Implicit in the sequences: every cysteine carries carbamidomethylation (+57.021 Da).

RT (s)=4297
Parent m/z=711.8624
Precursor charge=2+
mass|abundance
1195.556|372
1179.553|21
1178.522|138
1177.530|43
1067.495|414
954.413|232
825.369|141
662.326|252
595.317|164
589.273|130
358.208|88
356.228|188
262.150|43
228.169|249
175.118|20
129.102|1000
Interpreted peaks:
mz,ion
175.118,y1
228.169,b2
262.150,y2
356.228,b3
358.208,y3-NH3
589.273,y10-H2O++
595.317,y5
662.326,y11++
825.369,y7
954.413,y8
1067.495,y9
1178.522,y10-NH3
1195.556,y10
Candidate: VKQLEDDGYISR
Match confidence: 0.99
Mods: none
Elemental formula: C61H99N17O22
Monoisotopic mass: 1421.7151 Da
Explained intensity: 70%
Backbone bonds with an ion: 8 of 11
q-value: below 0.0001
Species: Pseudomonas putida
Measured neutral mass: 1421.710 Da
Order not fixed by the main ion series: G8-I10

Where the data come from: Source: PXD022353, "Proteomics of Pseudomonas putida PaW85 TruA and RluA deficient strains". Organism(s): Pseudomonas putida KT2440. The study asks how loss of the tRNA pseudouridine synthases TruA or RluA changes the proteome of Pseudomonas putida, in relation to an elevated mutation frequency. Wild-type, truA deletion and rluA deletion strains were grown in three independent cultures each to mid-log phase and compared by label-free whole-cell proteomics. Experimental condition: strain: PaW85 (KT2440 isogenic); material: whole cells; genotype: wild type; medium: M9 glucose + casamino acids; time: mid-log phase. Protein digestion was performed with trypsin. The spectra were recorded on LTQ Orbitrap XL.